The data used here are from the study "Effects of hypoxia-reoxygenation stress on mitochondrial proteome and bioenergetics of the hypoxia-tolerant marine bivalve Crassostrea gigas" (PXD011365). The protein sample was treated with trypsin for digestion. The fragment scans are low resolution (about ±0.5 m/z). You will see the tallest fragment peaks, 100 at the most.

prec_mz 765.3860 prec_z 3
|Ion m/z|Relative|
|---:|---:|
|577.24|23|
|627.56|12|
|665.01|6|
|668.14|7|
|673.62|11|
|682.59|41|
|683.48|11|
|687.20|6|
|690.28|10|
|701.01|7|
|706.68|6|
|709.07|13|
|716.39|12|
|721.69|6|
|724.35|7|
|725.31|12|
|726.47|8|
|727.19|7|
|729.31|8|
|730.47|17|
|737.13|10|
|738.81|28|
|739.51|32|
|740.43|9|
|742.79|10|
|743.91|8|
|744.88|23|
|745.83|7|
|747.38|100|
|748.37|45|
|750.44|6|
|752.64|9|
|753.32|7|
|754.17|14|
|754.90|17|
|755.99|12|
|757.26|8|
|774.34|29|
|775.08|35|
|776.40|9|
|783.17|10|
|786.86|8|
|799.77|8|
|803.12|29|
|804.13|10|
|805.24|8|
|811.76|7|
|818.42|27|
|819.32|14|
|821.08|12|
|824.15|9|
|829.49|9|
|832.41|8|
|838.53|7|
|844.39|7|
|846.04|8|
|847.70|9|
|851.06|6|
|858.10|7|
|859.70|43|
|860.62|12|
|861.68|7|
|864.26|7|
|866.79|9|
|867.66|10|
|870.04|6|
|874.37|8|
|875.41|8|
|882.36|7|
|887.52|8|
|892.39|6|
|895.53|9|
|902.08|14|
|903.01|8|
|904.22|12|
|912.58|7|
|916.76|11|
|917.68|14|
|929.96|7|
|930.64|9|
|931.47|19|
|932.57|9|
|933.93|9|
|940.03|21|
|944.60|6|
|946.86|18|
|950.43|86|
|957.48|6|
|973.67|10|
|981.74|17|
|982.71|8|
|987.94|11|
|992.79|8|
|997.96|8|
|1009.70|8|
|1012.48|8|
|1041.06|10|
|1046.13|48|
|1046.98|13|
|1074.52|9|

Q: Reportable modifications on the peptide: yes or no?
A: Negative.

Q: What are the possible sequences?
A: {"RFFPYYVYNLIAGLDEEGK": 0.99}

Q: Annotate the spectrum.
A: 577.24 y5, 690.28 y6, 747.38 y7, 818.42 y8, 931.47 y9, 874.37 b6, 682.59 b10 2+, 803.12 b13 2+, 859.70 b14 2+, 981.74 b16 2+, 1046.13 b17 2+, 1074.52 b18 2+, 748.37 y7 isotope, 819.32 y8 isotope, 932.57 y9 isotope

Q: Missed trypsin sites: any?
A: The enzyme failed to cut after R1, giving a count of 1.

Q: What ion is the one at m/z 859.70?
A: m/z 859.70 is assigned as b14 2+, that is, the first 14 residues (RFFPYYVYNLIAGL), charge 2+.